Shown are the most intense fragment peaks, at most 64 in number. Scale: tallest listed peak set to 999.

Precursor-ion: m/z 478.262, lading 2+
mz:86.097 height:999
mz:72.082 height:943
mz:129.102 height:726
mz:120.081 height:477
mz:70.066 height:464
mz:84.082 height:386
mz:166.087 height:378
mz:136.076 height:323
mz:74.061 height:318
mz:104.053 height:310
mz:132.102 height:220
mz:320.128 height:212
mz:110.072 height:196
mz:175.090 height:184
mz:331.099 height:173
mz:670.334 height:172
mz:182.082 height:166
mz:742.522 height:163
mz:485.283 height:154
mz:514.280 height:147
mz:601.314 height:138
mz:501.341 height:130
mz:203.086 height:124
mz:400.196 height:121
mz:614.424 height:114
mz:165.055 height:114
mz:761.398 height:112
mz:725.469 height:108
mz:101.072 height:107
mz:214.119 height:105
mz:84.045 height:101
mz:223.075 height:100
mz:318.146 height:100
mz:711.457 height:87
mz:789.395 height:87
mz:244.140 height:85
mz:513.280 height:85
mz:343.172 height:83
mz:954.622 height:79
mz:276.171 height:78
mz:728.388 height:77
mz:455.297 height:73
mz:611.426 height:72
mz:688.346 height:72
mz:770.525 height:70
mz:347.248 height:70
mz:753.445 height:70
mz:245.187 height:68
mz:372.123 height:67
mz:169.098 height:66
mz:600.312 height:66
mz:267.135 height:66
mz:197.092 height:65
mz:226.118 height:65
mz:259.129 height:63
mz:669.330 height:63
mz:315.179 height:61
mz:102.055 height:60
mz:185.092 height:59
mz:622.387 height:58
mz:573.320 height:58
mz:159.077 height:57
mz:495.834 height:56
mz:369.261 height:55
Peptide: MAMFKKSL [0.75]
Annotation:
84.082	K-NH3 immonium
86.097	L/I immonium
104.053	M immonium
120.081	F immonium
132.102	y1
175.090	a2
203.086	b2
622.387	y5
753.445	y6

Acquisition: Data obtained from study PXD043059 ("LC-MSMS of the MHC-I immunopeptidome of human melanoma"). The material is from Homo sapiens. Experimental condition: extract: MHC class I immunoprecipitated peptides. Note that the peptides were measured with no protease digestion. The spectra were recorded on orbitrap.